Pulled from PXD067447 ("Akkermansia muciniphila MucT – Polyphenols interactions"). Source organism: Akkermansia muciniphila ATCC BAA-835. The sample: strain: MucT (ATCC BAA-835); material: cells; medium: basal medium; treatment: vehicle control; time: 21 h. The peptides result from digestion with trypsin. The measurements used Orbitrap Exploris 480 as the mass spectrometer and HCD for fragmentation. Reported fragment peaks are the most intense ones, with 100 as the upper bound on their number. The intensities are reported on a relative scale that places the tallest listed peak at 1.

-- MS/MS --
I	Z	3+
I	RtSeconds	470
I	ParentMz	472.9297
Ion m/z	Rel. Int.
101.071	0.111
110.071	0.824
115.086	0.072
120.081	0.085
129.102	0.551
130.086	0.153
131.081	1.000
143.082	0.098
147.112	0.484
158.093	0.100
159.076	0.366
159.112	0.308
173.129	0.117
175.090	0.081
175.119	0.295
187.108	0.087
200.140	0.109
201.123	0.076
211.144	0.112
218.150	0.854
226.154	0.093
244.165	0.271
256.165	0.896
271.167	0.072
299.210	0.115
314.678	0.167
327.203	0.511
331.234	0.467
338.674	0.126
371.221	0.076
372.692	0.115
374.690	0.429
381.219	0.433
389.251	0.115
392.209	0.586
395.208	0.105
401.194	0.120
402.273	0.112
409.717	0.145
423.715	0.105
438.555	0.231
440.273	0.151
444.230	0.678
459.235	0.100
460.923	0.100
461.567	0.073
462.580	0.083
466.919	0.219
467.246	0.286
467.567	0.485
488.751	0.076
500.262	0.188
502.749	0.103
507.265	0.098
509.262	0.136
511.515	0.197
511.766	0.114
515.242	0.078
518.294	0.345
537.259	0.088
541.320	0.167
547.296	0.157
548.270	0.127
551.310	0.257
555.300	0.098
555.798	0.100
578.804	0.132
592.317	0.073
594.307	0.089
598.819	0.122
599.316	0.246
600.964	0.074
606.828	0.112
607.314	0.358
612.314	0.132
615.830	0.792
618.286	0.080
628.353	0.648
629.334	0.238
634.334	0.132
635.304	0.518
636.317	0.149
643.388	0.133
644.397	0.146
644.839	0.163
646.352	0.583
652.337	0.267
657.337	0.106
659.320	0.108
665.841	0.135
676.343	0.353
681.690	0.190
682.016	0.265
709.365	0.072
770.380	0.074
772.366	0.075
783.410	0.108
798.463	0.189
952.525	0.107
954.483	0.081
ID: KRFDEISTHRK
Match confidence: very strong
PTMs: none
Calculated monoisotopic mass: 1415.7633 Da
Share of listed intensity explained: 21%
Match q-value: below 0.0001
Protein: Rad50/SbcC-type AAA domain-containing protein (Amuc_0328, B2UMW2)
Taxon: Akkermansia muciniphila
Measured neutral mass: 1415.767 Da
Residues whose order the peaks leave open: R2-D4, H9-R10
Interpreted peaks: 110.071 = imm. H; 628.353 = y5; 129.102 = y1-H2O; 147.112 = y1; 676.343 = b5; 467.246 = prec-NH3^3+; 466.919 = prec-H2O^3+; 314.678 = y5^2+; 541.320 = y4; 644.839 = y10^2+; 547.296 = b4; 130.086 = y1-NH3; 440.273 = y3; 338.674 = b5^2+; 659.320 = b5-NH3; 120.081 = imm. F; 371.221 = y6^2+; 271.167 = y4^2+